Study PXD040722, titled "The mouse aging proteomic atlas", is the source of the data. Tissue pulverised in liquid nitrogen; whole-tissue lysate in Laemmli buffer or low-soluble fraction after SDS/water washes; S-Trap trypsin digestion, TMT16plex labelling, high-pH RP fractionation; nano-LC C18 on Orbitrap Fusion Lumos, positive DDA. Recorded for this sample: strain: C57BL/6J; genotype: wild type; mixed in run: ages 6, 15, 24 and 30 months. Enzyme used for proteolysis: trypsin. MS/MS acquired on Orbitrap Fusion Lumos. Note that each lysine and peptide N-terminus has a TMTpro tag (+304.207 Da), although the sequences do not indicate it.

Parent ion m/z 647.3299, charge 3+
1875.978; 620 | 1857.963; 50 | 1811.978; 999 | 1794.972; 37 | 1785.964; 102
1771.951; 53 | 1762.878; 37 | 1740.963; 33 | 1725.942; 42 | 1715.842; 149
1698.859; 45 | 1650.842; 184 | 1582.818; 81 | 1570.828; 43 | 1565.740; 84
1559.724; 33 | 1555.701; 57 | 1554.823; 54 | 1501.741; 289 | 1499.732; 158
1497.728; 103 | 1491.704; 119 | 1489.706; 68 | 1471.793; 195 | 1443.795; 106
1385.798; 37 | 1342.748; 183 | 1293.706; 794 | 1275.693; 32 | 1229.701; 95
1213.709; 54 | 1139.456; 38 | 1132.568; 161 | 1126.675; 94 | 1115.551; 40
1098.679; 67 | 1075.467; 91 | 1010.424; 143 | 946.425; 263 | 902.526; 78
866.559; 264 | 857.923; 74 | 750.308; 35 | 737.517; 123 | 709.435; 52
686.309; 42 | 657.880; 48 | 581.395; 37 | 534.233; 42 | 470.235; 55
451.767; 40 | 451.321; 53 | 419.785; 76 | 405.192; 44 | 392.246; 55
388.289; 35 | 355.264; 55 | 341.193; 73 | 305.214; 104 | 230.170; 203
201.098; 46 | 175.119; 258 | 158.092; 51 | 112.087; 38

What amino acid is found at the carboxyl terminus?
Residue: arginine (R).

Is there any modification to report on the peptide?
Yes. To be listed: oxidation on M8 and oxidation on M9.

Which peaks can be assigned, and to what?
112.087 → immonium R-NH3
158.092 → y_1-NH3+
175.119 → y_1+
305.214 → cleaved tag
405.192 → y_3-CH4SO+
534.233 → y_4-CH4SO+
737.517 → b_1+
750.308 → y_6-CH4SO+
866.559 → b_2+
1010.424 → y_8-CH4SO+
1098.679 → a_4+
1126.675 → b_4+
1213.709 → b_5+
1342.748 → b_6+
1443.795 → a_7+
1471.793 → b_7+
1554.823 → b_8-CH4SO+

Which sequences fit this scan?
1) KEPYSEEM[Oxidation]M[Oxidation]R (confidence 0.99)

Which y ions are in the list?
y1.

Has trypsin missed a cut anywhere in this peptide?
n = 1; after K1.

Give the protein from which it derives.
Tight junction protein 1 (Tjp1, P39447), residues 1005 to 1014.